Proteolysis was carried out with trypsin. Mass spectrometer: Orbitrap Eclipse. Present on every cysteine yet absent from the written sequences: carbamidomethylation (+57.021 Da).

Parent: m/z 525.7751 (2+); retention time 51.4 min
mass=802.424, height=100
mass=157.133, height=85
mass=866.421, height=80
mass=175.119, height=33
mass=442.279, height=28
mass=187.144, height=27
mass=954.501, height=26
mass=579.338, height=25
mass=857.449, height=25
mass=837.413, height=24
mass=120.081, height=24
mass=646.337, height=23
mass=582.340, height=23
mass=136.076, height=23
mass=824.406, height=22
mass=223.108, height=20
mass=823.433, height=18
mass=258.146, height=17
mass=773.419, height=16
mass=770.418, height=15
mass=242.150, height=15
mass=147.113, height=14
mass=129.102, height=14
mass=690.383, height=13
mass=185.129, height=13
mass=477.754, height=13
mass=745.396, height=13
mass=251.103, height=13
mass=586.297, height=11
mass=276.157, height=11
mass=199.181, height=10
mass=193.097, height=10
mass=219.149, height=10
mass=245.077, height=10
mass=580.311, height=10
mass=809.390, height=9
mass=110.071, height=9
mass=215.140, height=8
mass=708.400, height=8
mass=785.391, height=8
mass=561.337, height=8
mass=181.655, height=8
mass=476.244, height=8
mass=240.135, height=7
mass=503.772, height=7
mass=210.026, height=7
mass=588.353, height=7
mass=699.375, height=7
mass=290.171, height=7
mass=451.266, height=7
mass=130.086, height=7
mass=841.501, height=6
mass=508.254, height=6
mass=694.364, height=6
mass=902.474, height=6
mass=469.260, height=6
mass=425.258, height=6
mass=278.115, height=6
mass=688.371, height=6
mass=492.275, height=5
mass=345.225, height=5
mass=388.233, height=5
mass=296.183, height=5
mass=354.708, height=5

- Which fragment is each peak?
  175.119 [y1], 345.225 [y3], 442.279 [y4], 646.337 [y6], 866.421 [y8], 185.129 [b2], 242.150 [b3], 582.340 [y6-CH4SO], 745.396 [y7-CH4SO], 802.424 [y8-CH4SO], 157.133 [a2], 278.115 [int(GYG)], 136.076 [imm Y]

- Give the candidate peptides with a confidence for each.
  {"AIGYGM[+15.9949]PGIR": 0.99}

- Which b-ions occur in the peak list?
  b2 and b3.